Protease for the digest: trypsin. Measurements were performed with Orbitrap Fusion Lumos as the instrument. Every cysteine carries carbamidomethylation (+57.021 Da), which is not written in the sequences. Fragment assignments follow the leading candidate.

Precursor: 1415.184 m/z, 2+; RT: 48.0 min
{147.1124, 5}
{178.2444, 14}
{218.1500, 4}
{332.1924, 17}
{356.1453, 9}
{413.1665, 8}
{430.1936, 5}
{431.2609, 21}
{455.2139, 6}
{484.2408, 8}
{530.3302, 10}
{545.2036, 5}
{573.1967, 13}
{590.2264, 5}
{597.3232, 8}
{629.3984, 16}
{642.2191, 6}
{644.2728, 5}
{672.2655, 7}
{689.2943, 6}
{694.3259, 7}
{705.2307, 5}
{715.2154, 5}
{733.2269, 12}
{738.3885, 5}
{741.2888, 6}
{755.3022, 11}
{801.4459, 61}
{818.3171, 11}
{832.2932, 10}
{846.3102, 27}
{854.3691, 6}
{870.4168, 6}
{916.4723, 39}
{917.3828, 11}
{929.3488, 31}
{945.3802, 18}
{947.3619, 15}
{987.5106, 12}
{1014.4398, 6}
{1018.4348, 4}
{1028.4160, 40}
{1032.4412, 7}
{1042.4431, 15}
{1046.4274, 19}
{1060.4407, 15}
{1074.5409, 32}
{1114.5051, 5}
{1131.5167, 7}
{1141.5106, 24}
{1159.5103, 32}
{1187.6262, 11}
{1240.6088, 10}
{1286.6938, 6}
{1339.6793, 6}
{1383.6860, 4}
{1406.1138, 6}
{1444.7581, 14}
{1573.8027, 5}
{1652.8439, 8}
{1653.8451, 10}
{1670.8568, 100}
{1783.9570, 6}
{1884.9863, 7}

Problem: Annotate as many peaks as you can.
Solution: 147.1124 y1, 218.1500 y2, 332.1924 y3, 356.1453 internal PEE, 413.1665 internal PEEG, 431.2609 y4, 455.2139 b4, 484.2408 internal PEGTV, 530.3302 y5, 573.1967 internal PEEGC, 597.3232 internal PEGTVI, 629.3984 y6, 644.2728 a6, 672.2655 b6, 733.2269 internal PEEGCC, 801.4459 y8, 832.2932 b7, 916.4723 y9, 917.3828 a8, 945.3802 b8, 987.5106 y10, 1018.4348 a9, 1028.4160 b9-18, 1046.4274 b9, 1074.5409 y11, 1131.5167 a10, 1141.5106 b10-18, 1159.5103 b10, 1187.6262 y12, 1286.6938 y13, 1444.7581 y15, 1573.8027 y16, 1652.8439 y17-18, 1653.8451 y17-17, 1670.8568 y17, 1783.9570 y18, 1884.9863 y19

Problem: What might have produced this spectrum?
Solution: VPEEGCCITIPEGTVISAN(+0.98)GDVVVNAK
ID confidence: very high

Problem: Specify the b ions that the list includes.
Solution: b4, b6, b7, b8, b9 and b10.

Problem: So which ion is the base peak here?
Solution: m/z 1670.8568 corresponds to y17, i.e. the last 17 residues (PEGTVISANGDVVVNAK), charge 1+.

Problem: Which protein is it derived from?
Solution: DUF6383 domain-containing protein (PIOMA14_I_0592, A0A0S3UHV1), residues 317 to 343 (other genes whose proteins hold it: 8).